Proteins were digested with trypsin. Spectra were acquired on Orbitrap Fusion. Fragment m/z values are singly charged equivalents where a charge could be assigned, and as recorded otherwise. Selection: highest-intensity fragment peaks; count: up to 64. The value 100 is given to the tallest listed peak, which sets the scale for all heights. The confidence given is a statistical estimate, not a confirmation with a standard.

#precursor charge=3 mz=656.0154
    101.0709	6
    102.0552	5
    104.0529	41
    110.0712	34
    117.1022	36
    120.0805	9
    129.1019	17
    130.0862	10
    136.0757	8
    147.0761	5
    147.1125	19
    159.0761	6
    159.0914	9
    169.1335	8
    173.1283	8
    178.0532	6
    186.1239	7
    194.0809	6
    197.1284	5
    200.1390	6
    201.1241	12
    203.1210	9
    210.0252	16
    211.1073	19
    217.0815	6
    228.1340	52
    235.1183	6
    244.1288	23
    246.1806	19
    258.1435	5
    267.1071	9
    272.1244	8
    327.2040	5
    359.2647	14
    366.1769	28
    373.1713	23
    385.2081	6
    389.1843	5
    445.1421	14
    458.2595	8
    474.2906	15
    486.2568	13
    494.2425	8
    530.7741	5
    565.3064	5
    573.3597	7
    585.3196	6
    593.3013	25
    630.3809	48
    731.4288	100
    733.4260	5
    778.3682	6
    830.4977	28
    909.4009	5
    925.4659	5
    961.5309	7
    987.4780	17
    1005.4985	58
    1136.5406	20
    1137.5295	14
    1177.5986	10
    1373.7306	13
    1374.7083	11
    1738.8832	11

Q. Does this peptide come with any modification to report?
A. Nope.

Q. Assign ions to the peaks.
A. 147.11 is y1, 246.18 is y2, 359.26 is y3, 474.29 is y4, 573.36 is y5, 630.38 is y6, 731.43 is y7, 830.50 is y8, 961.53 is y9, 1373.73 is y13, 228.13 is b2, 327.20 is b3, 593.30 is b5, 1005.50 is b9, 1136.54 is b10, 129.10 is y1-H2O, 130.09 is y1-NH3, 925.47 is y17-NH3^2, 211.11 is b2-NH3, 494.24 is b9-H2O^2, 200.14 is a2, 565.31 is a5, 159.08 is internal-TG, 169.13 is internal-PV-CO, 173.13 is internal-VT-CO, 197.13 is internal-PV, 201.12 is internal-VT, 217.08 is internal-SE, 235.12 is internal-HP, 258.14 is internal-VTG, 267.11 is internal-EH, 272.12 is internal-GVD, 366.18 is internal-VEH, 373.17 is internal-TGVD, 385.21 is internal-GVDI, 389.18 is internal-MVTG, 101.07 is Imm-Q, 102.06 is Imm-E, 104.05 is Imm-M, 110.07 is Imm-H

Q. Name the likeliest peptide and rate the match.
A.
1) VQVEHPVSEMVTGVDIVK, 0.99

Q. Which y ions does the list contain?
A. y1, y2, y3, y4, y5, y6, y7, y8, y9 and y13.

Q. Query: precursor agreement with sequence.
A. +0.1 ppm, based on a calculated m/z of 656.0153.